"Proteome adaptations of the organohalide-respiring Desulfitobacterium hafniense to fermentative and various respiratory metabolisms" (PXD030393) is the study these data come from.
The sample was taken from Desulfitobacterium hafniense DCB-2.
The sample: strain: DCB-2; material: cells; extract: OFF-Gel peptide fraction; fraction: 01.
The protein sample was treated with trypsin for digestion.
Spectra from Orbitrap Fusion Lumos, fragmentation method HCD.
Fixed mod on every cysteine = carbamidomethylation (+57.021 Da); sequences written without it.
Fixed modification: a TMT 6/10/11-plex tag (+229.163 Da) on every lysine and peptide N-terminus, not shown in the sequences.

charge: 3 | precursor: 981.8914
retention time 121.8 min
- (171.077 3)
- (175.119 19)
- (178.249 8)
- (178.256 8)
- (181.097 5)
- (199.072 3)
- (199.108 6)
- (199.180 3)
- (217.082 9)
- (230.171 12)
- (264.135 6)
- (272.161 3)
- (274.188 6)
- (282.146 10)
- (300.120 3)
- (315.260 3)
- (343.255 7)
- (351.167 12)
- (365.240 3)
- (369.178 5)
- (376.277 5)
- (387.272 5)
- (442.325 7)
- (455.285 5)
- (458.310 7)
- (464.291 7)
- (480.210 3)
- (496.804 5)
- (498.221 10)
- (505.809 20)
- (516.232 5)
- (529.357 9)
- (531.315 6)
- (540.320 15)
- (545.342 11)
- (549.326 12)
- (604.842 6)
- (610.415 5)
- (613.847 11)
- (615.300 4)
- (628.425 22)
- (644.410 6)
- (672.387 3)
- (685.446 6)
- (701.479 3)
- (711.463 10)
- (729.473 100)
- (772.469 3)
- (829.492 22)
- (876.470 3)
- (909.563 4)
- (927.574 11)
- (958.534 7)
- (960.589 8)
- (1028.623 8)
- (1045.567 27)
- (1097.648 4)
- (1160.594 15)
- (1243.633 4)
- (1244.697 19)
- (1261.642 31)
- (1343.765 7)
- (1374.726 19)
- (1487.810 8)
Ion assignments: y1+ +R 175.119; y2+ +V 274.188; y3+ +L 387.272; y4+ +A 458.310; y5+ +S 545.342; y6+ +V 644.410; y7+ +Q 772.469; y8+ +G 829.492; y9+ +E 958.534; y10+ +S 1045.567; y11+ +D 1160.594; y12+ +T 1261.642; y13+ +I 1374.726; y14+ +L 1487.810; b1+ +I 343.255; b2+ +V 442.325; b3+ +S 529.357; b4+ +V 628.425; b5+ +T 729.473; b7+ +PT 927.574; b8+ +T 1028.623; b10+ +SE 1244.697; b11+ +V 1343.765; y12-H2O+ 1243.633; b4-H2O+ 610.415; b5-H2O+ 711.463; b7-H2O+ 909.563; b9-H2O+ 1097.648; a1+ 315.260; a5+ 701.479; TP-H2O internal 181.097; SE-H2O internal 199.072; TP internal 199.108; SE internal 217.082; SAL internal 272.161; EVLL internal 455.285; PTTSE internal 516.232; PTTSEV internal 615.300; intact tag 230.171
Candidate: IVSVTPTTSEVLLITDSEGQVSALVR (prob. 99%)
Modified residues: only the fixed ones
Matched intensity: 72%
Species: Desulfitobacterium hafniense